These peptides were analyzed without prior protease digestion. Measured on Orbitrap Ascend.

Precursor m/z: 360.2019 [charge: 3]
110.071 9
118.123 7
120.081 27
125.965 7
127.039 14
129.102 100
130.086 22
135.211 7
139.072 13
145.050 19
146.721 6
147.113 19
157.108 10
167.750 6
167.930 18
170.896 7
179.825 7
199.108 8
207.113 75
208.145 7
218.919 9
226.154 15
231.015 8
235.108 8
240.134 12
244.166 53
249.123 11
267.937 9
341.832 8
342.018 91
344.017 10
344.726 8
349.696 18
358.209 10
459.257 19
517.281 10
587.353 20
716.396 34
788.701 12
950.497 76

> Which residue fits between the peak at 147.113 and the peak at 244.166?
Spacing 97.053 -> proline (P), residue mass 97.053.

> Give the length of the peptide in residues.
It has 9 residues.

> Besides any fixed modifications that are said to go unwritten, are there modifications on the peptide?
No modification to report.

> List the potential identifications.
KSFEKTNPK (0.99)

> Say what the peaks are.
129.10: y1-H2O+ | 950.50: y8+ | 244.17: y2+ | 716.40: y6+ | 120.08: immonium F | 130.09: y1-NH3+ | 587.35: y5+ | 147.11: y1+ | 459.26: y4+ | 349.70: y6-H2O++ | 226.15: y2-H2O+ | 358.21: y3+ | 199.11: b2-NH3+

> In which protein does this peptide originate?
FMR1-interacting protein NUFIP1 (NUFIP1, Q9UHK0), residues 425 to 433.

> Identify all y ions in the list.
y1, y2, y3, y4, y5, y6 and y8.

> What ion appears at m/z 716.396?
The identity of the m/z 716.396 peak is y6+: the last 6 residues (EKTNPK), charge 1+.

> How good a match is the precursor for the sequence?
Referenced to the computed m/z of 360.2012, the error is +1.9 ppm.